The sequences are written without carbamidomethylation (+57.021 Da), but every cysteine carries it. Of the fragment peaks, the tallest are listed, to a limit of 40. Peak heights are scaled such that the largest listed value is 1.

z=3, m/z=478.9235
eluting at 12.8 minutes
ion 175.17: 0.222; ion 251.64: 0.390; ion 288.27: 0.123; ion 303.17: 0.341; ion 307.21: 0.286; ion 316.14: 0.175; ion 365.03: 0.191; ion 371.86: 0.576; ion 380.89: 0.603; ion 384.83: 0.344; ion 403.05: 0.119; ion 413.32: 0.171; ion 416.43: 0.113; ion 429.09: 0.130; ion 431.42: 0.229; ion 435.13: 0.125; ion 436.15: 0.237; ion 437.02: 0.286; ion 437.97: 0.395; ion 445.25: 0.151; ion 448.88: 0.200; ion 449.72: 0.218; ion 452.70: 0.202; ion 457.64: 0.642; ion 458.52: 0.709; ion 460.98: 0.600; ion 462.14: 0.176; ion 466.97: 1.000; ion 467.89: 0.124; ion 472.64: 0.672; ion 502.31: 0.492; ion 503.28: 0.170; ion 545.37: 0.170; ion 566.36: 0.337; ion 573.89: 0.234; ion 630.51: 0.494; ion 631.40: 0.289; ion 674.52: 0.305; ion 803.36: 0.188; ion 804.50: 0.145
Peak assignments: 175.17 = y1, 303.17 = y2, 416.43 = y3, 380.89 = y6²⁺, 472.64 = y8²⁺, 803.36 = b7, 466.97 = b8²⁺, 316.14 = a3
Best hit: TLEFALQESLQR
Assignment confidence: 90%
Molecular formula: C63H103N17O21 | Theoretical neutral mass: 1433.7514 Da | Precursor error: -1.9 ppm | Bond coverage: 7 of 11 | From protein: Phospholipid-transporting ATPase VD (Atp10d, Q8K2X1) | Measured neutral mass: 1433.749 Da | Order not fixed by the main ion series: T1-F4, A5-L6

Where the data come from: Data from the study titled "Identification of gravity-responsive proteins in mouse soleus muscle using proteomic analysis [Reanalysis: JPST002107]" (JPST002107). Sample organism: Mus musculus. Proteomic study of mouse soleus muscle under altered gravity (spaceflight, hypergravity and hindlimb unloading) to find gravity-responsive proteins linked to muscle and bone loss. Muscles from male C57BL/6J mice were analysed against matched controls, and soluble and insoluble protein fractions appear to have been measured separately. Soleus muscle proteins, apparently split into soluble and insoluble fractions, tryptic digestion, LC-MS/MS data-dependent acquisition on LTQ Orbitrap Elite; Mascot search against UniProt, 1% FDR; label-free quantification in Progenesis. The protease here was trypsin. For these measurements the instrument was LTQ Orbitrap Elite and fragmentation was done by CID. Fragment m/z values are accurate only to about 0.5.